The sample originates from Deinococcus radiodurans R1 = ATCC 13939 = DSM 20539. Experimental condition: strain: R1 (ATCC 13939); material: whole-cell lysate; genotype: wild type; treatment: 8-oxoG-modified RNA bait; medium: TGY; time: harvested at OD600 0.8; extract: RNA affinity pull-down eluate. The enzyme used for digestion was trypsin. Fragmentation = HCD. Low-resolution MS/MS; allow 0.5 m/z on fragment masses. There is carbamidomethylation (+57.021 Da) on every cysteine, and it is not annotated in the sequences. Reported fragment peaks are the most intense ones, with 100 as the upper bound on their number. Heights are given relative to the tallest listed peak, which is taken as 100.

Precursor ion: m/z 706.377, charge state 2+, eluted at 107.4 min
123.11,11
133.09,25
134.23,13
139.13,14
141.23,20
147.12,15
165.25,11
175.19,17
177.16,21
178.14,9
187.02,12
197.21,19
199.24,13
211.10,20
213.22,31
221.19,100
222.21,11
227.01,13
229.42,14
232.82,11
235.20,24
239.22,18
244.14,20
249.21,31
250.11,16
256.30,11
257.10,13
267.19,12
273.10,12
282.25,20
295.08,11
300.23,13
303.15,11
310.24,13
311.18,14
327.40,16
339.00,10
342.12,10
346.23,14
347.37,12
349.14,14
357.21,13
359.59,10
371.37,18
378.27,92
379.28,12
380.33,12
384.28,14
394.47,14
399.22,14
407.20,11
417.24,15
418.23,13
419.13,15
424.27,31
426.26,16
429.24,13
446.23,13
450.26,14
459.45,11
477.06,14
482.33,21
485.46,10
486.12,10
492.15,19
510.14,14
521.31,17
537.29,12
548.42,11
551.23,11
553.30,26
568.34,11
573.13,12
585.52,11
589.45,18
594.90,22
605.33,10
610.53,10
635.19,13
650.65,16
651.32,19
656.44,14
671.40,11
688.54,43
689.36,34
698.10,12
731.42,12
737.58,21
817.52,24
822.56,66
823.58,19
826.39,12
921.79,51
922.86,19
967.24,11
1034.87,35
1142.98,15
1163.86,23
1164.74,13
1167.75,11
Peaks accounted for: y1 (147.12); a2 (221.19); b2 (249.21); y2 (310.24); b3 (378.27); b3 13C (379.28); y4 (424.27); y5 (537.29); y6 (650.65); y8 (822.56); y8 13C (823.58); y9 (921.79); y9 13C (922.86); y10 (1034.87); y11 (1163.86); y11 13C (1164.74)
Ranking:
* TFEIVGDLLGGYK - 99%
Modifications: none | Formula: C66H102N14O20 | Explained intensity: 30% | Neutral mass: 1410.739 Da